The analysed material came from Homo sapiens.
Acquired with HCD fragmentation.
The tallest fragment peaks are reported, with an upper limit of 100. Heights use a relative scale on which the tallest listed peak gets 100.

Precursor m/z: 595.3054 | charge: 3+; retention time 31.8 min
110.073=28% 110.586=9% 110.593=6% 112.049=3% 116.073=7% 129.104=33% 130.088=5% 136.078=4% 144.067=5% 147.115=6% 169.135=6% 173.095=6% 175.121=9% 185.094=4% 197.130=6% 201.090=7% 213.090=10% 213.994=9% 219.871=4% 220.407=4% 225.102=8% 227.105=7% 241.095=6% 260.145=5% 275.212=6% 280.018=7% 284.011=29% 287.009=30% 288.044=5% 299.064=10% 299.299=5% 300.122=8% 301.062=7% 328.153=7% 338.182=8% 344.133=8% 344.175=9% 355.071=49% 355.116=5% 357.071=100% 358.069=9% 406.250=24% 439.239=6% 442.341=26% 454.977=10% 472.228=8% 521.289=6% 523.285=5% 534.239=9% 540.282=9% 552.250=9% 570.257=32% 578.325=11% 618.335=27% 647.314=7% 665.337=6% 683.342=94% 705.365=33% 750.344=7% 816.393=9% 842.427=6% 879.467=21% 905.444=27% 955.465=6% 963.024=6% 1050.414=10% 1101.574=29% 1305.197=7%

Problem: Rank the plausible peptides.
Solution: [+42.0106]-TTTSHLPVAESPDMKK (99%)

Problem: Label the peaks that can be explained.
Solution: [(147.115, "y1 +K"), (275.212, "y2 +K"), (406.250, "y3 +M"), (521.289, "y4 +D"), (618.335, "y5 +P"), (705.365, "y6 +S"), (905.444, "y8 +AE"), (1101.574, "y10 +PV"), (144.067, "b1 +[+42.0106]-T"), (570.257, "b5"), (683.342, "b6 +L"), (879.467, "b8 +PV"), (540.282, "b10 2+ +AE"), (129.104, "y1-H2O"), (130.088, "y1-NH3"), (816.393, "y7-H2O"), (227.105, "b2-H2O"), (328.153, "b3-H2O"), (552.250, "b5-H2O"), (665.337, "b6-H2O"), (116.073, "a1"), (169.135, "int PV-CO"), (173.095, "int AE-CO"), (185.094, "int SP"), (197.130, "int PV"), (201.090, "int AE"), (213.090, "int PD"), (225.102, "int SH"), (260.145, "int MK"), (300.122, "int SPD"), (344.133, "int PDM"), (472.228, "int PDMK"), (110.073, "immonium H")]

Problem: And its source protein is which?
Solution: ETS homologous factor (EHF, Q9NZC4), residues 174 to 189.